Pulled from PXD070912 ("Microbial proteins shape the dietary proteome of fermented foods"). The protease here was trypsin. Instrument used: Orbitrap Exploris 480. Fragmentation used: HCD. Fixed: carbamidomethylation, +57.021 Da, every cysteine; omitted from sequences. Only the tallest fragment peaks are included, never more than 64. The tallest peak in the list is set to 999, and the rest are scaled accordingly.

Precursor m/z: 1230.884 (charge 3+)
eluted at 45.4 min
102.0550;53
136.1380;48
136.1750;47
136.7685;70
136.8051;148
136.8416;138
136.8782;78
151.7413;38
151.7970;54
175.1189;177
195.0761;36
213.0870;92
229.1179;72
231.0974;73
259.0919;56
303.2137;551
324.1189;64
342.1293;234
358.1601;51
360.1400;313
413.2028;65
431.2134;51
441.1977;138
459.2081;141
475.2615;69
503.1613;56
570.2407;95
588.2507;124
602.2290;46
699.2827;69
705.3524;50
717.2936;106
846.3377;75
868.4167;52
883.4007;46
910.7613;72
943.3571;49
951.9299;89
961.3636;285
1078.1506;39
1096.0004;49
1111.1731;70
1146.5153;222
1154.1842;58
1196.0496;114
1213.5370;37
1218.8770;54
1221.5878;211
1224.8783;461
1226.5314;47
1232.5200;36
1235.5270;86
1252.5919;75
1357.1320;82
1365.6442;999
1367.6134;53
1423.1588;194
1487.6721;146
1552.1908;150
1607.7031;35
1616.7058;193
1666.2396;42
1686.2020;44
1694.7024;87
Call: ETEVEEEDPELVTCKHQCQQPQQYTEGDKR
How sure: secure, 99%
Alternatives: n/a
Modifications: only the fixed ones
Formula: C151H236N44O60S2
Intensity explained: 85%
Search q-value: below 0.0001
Residues whose order the peaks leave open: E1-T2, P9-E10, C14-K15, Q17-Q20, P21-Q23, T25-E26, G27-D28
Assignments:
* 102.06 = a1
* 175.12 = y1
* 213.09 = b2-H2O
* 229.12 = internal EV
* 231.10 = b2
* 259.09 = internal EE
* 303.21 = y2
* 342.13 = b3-H2O
* 358.16 = internal EVE
* 360.14 = b3
* 431.21 = a4
* 441.20 = b4-H2O
* 459.21 = b4
* 475.26 = y4
* 503.16 = internal EEED
* 570.24 = b5-H2O
* 588.25 = b5
* 699.28 = b6-H2O
* 705.35 = y6
* 717.29 = b6
* 846.34 = b7
* 868.42 = y7
* 883.40 = y14++
* 943.36 = b8-H2O
* 951.93 = y15++
* 961.36 = b8
* 1096.00 = y17++
* 1111.17 = y27+++
* 1146.52 = y18++
* 1154.18 = y28+++
* 1196.05 = y19++
* 1221.59 = y10
* 1224.88 = precursor-H2O+++
* 1226.53 = b20-H2O++
* 1235.53 = b20++
* 1252.59 = y20++
* 1357.13 = y22-NH3++
* 1365.64 = y22++
* 1423.16 = y23++
* 1487.67 = y24++
* 1552.19 = y25++
* 1607.70 = y26-H2O++
* 1616.71 = y26++
* 1666.24 = y27++
* 1686.20 = b28-NH3++
* 1694.70 = b28++